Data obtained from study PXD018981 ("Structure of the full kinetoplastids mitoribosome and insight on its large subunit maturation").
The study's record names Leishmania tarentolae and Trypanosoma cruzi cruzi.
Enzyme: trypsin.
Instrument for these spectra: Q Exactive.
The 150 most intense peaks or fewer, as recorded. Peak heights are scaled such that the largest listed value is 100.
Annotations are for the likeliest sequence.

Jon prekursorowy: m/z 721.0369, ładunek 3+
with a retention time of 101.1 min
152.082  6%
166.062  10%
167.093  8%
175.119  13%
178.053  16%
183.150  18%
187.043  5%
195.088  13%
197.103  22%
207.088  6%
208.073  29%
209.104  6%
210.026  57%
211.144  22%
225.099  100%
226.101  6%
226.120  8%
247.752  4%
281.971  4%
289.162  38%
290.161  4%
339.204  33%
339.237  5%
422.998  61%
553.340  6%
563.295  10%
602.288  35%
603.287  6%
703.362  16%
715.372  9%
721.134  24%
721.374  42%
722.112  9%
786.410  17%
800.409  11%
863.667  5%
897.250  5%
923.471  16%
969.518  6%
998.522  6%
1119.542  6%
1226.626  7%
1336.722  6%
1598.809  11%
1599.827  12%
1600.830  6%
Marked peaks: y(1) +R 175.119, y(2) +N 289.162, y(5) +PTD 602.288, y(6) +L 715.372, y(7) +A 786.410, y(8) +H 923.471, y(11) +GFV 1226.626, y(14) +PQF 1598.809, b(2) +SH 225.099, b(5) +PLQ 563.295, b(2)-H2O 207.088, a(2) 197.103, internal-PL-CO 183.150, internal-HA 209.104, internal-PL 211.144, internal-QP 226.120, internal-PLQ 339.204, b(2) iso1 226.101, y(5) iso1 603.287
Sequences that fit:
1. SHPLQPQFGFVHALPTDNR (near certain)
Modifications: none | Chemical formula: C98H145N29O27 | Calculated monoisotopic mass: 2160.0865 Da | Precursor mass error: +1.1 ppm | Protein's organism: Leishmania tarentolae | Residues whose order the peaks leave open: S1-H2, P3-Q5, P6-F8, G9-V11, P15-D17